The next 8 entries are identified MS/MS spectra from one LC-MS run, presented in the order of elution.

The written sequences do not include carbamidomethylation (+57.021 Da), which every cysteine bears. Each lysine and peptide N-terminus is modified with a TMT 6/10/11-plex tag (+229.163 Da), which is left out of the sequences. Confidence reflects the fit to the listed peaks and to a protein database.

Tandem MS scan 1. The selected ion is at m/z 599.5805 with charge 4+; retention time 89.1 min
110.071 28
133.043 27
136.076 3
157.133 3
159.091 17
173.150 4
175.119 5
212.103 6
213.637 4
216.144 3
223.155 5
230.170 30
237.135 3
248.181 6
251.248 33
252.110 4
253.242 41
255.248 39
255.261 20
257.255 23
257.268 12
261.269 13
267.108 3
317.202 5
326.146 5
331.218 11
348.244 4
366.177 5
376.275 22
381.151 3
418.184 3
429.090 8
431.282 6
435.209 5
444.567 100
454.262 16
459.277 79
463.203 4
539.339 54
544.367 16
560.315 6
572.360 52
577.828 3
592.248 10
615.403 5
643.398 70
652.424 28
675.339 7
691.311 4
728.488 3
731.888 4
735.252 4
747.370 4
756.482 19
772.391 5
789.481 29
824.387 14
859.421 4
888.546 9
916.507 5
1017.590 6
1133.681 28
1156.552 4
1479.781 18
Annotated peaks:
Imm-H 110.071
Imm-C(cam) 133.043
Imm-Y 136.076
PN internal 212.103
cleaved tag 230.170
VH internal 237.135
NH internal 252.110
HE internal 267.108
PNN internal 326.146
b(1) 331.218
HEV internal 366.177
y(1) 376.275
NHE internal 381.151
a(2) 431.282
b(2) 459.277
PNNH internal 463.203
y(2) 539.339
a(3) 544.367
b(3) 572.360
y(7) 2+ 577.828
PNNHE internal 592.248
a(4) 615.403
b(4) 643.398
y(3) 652.424
PNNHEV internal 691.311
a(5) 728.488
y(10)-NH3 2+ 731.888
b(5) 756.482
y(4) 789.481
y(5) 888.546
b(6) 916.507
y(6) 1017.590
y(10) 1479.781
Leading candidate: TQIALCPNNHEVHIYK
Est. probability: 99%
Mods: only the fixed ones | Elemental formula: C101[13C]8H173N27[15N]2O29S | Calculated mass: 2394.2884 Da | From protein: Actin-related protein 2/3 complex subunit (A0A3Q2G6Y7) | Observed mass: 2394.293 Da | Order taken from the database: P7-N9

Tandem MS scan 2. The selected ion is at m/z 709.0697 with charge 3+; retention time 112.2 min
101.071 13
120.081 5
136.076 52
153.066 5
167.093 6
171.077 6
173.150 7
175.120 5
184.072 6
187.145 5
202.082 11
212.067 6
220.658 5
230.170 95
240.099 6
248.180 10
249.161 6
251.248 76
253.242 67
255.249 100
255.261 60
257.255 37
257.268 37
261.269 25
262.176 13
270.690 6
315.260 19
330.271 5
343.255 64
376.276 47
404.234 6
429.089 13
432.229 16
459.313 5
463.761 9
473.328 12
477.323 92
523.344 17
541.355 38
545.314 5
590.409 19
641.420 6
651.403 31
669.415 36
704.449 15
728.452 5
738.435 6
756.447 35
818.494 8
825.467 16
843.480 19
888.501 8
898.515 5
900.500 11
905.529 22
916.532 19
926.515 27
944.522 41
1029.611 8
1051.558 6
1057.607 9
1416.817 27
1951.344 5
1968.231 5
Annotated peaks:
Imm-Q 101.071
Imm-Y 136.076
SN-H2O internal 184.072
SN internal 202.082
cleaved tag 230.170
a(1) 315.260
b(1) 343.255
y(1) 376.276
y(2)-H2O 459.313
y(2) 477.323
b(3)-H2O 523.344
b(3) 541.355
y(3) 590.409
a(4) 641.420
b(4)-H2O 651.403
b(4) 669.415
y(4) 704.449
a(5) 728.452
b(5)-H2O 738.435
b(5) 756.447
y(5) 818.494
b(6)-H2O 825.467
b(6) 843.480
y(6)-NH3 888.501
y(6) 905.529
a(7) 916.532
b(7)-H2O 926.515
b(7) 944.522
a(8) 1029.611
y(7)-NH3 1051.558
b(8) 1057.607
Leading candidate: LPTQSSTLYSNNITK
Est. probability: 99%
Mods: only the fixed ones | Elemental formula: C88[13C]8H159N21[15N]2O30 | Calculated mass: 2124.1832 Da | From protein: NAD(P) transhydrogenase, mitochondrial (A0A3Q2D1J0) | Observed mass: 2124.187 Da | Order taken from the database: P2-T3

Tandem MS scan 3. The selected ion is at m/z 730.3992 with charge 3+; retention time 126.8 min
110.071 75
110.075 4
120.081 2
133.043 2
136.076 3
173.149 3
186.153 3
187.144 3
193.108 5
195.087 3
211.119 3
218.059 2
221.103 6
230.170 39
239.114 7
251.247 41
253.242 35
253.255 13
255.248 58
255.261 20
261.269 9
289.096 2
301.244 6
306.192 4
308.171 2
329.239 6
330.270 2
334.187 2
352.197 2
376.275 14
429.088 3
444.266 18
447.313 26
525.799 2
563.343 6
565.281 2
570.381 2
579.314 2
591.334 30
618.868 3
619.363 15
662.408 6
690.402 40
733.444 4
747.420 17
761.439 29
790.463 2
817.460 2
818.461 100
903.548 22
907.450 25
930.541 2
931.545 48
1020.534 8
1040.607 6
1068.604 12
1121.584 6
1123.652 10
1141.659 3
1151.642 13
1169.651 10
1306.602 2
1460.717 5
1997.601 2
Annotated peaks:
Imm-H 110.071
Imm-F 120.081
Imm-C(cam) 133.043
HT-CO internal 211.119
CG internal 218.059
HT-H2O internal 221.103
cleaved tag 230.170
HT internal 239.114
CGA internal 289.096
a(1) 301.244
GLH internal 308.171
b(1) 329.239
LHT-H2O internal 334.187
LHT internal 352.197
y(1) 376.275
b(2) 444.266
y(2) 447.313
b(8)-H2O 2+ 525.799
a(3) 563.343
b(3) 591.334
y(4) 619.363
a(4) 662.408
b(4) 690.402
a(5) 733.444
y(6) 747.420
b(5) 761.439
a(6) 790.463
b(6) 818.461
a(7) 903.548
y(7) 907.450
b(7) 931.545
y(8) 1020.534
a(8) 1040.607
b(8) 1068.604
y(9) 1121.584
a(9) 1141.659
b(9)-H2O 1151.642
b(9) 1169.651
Leading candidate: VDFVAGLHTICGAGDAK
Est. probability: 98%
Mods: only the fixed ones | Elemental formula: C91[13C]8H159N23[15N]2O28S | Calculated mass: 2188.1716 Da | From protein: Homogentisate 1,2-dioxygenase (A0A3Q2CKA6) | Observed mass: 2188.176 Da | Order taken from the database: G12-A13, G14-D15

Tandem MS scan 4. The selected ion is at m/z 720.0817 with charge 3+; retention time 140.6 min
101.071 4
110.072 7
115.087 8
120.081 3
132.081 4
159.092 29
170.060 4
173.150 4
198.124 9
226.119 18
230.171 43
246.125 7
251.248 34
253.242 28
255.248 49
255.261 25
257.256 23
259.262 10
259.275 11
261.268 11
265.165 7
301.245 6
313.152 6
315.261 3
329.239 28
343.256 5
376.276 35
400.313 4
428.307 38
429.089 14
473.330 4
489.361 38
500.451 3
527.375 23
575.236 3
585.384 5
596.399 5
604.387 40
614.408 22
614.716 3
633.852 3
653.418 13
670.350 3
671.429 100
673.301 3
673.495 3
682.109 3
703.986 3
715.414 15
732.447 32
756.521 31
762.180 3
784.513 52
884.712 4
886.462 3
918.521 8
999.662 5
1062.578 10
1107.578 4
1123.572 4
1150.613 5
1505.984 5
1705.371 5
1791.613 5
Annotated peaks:
Imm-Q 101.071
Imm-W 159.092
PQ-CO internal 198.124
PQ internal 226.119
cleaved tag 230.171
a(1) 301.245
PQS internal 313.152
b(1) 329.239
y(1) 376.276
a(2) 400.313
b(2) 428.307
y(2) 489.361
b(3) 527.375
b(4)-H2O 596.399
y(3) 604.387
b(4) 614.408
b(5)-H2O 653.418
b(5) 671.429
y(4)-NH3 715.414
y(4) 732.447
a(6) 756.521
b(6) 784.513
y(5) 918.521
y(7) 1062.578
Leading candidate: VVVSGLPQSGSWQDLK
Est. probability: 99%
Mods: only the fixed ones | Elemental formula: C92[13C]8H162N22[15N]2O28 | Calculated mass: 2157.2199 Da | Observed mass: 2157.223 Da | Order taken from the database: P7-S9, G10-S11

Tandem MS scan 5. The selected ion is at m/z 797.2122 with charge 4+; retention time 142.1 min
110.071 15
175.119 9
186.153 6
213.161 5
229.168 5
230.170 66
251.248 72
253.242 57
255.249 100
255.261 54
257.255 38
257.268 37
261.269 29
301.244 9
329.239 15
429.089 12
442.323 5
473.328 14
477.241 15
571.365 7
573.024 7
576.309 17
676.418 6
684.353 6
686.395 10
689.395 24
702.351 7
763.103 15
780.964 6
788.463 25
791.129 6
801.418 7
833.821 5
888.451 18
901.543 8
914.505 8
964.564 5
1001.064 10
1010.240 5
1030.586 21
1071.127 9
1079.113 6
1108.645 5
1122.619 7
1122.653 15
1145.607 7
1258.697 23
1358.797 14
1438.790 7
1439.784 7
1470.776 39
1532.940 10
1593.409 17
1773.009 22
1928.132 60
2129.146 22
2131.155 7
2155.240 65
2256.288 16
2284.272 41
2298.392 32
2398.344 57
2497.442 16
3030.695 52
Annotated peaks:
y(1) 175.119
cleaved tag 230.170
a(1) 301.244
b(1) 329.239
b(2) 442.323
y(5) 477.241
b(3) 571.365
y(6) 576.309
b(4) 686.395
y(7) 689.395
y(8) 788.463
b(6) 888.451
y(9) 901.543
b(11) 2+ 964.564
y(10) 1030.586
y(11) 1145.607
y(12) 1258.697
b(8) 1358.797
y(14) 1470.776
prec 2+ 1593.409
b(11) 1928.132
y(17) 2298.392
b(15) 2398.344
b(16) 2497.442
Leading candidate: VLEDSDLKKPDIDEIVLVGGSTR
Est. probability: 99%
Mods: only the fixed ones | Elemental formula: C132[13C]12H244N31[15N]3O45 | Calculated mass: 3184.8163 Da | From protein: Endoplasmic reticulum chaperone BIP (A0A3Q2EDD4) | Observed mass: 3184.820 Da | Order taken from the database: S5-D6, L7-K8, P10-D11, G19-T22

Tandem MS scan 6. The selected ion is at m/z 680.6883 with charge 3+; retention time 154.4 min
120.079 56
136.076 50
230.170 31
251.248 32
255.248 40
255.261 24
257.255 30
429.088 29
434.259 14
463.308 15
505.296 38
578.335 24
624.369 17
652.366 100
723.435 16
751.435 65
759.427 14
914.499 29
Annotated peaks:
Imm-F 120.079
Imm-Y 136.076
cleaved tag 230.170
b(2) 434.259
y(2) 463.308
b(3) 505.296
y(3) 578.335
a(4) 624.369
b(4) 652.366
a(5) 723.435
b(5) 751.435
b(6) 914.499
Leading candidate: GFAFVYFENSADSK
Est. probability: 99%
Mods: only the fixed ones | Elemental formula: C90[13C]8H140N18[15N]2O27 | Calculated mass: 2039.0406 Da | From protein: Transformer-2 protein homolog beta (A0A3Q2FGA2) | Observed mass: 2039.043 Da | Order taken from the database: G1-F2, F7-A11, S13-K14

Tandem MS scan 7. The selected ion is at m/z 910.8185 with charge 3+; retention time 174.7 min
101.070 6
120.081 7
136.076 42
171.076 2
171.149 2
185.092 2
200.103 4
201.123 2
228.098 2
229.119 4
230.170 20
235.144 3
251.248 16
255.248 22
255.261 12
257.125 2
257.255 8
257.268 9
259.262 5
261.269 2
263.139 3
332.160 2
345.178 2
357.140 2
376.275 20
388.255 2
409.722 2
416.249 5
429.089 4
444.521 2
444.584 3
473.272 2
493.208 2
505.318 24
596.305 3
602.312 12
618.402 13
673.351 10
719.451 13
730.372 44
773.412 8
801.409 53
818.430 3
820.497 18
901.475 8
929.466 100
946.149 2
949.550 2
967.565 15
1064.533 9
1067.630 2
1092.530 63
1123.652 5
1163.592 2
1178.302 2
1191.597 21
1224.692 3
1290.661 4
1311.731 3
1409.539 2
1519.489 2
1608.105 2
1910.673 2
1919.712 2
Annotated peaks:
Imm-Q 101.070
Imm-F 120.081
Imm-Y 136.076
AQ internal 200.103
VE-CO internal 201.123
VE internal 229.119
cleaved tag 230.170
YV-CO internal 235.144
GAQ internal 257.125
YV internal 263.139
STGV internal 345.178
y(1) 376.275
a(1) 388.255
b(1) 416.249
b(2) 473.272
y(2) 505.318
b(3) 602.312
y(3) 618.402
b(4) 673.351
y(4) 719.451
b(5) 730.372
a(6) 773.412
b(6) 801.409
y(5) 820.497
a(7) 901.475
b(7) 929.466
y(6)-H2O 949.550
y(6) 967.565
a(8) 1064.533
b(8) 1092.530
y(8) 1123.652
b(9) 1191.597
y(9) 1224.692
b(10) 1290.661
y(10) 1311.731
Leading candidate: WGEAGAQYVVESTGVFTTIEK
Est. probability: 99%
Mods: only the fixed ones | Elemental formula: C119[13C]8H194N26[15N]2O38 | Calculated mass: 2729.4318 Da | From protein: Glyceraldehyde-3-phosphate dehydrogenase (A0A3Q2G876) | Observed mass: 2729.434 Da | Order taken from the database: G14-V15

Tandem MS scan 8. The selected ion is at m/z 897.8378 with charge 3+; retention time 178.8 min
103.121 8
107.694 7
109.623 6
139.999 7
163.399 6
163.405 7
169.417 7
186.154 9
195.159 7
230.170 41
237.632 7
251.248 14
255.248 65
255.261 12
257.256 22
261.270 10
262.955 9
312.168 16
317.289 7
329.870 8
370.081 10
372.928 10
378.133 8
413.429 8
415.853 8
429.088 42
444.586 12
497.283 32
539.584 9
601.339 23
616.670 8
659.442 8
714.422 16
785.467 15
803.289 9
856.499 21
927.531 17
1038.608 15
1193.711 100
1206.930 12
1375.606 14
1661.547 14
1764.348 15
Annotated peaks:
cleaved tag 230.170
y(3)-NH3 312.168
y(5) 497.283
b(3) 601.339
b(4) 714.422
b(5) 785.467
b(6) 856.499
b(7) 927.531
y(9) 1193.711
Leading candidate: LEELAAAAAQWDPLKEPAPGR
Est. probability: 90%
Mods: only the fixed ones | Elemental formula: C116[13C]8H197N29[15N]2O35 | Calculated mass: 2690.4797 Da | Observed mass: 2690.492 Da | Order taken from the database: L1-E3, A8-D12, P13-E16, P17-R21

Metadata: Derived from Cyprinodon variegatus. Sample conditions: run type: fraction series; material: liver; sex: male; TMT mix: 5 ethinyl estradiol 100 ng/L pools and 5 solvent control (DMSO) pools; time: 7 days exposure. Protein cleavage by trypsin. Spectra from LTQ Orbitrap Elite.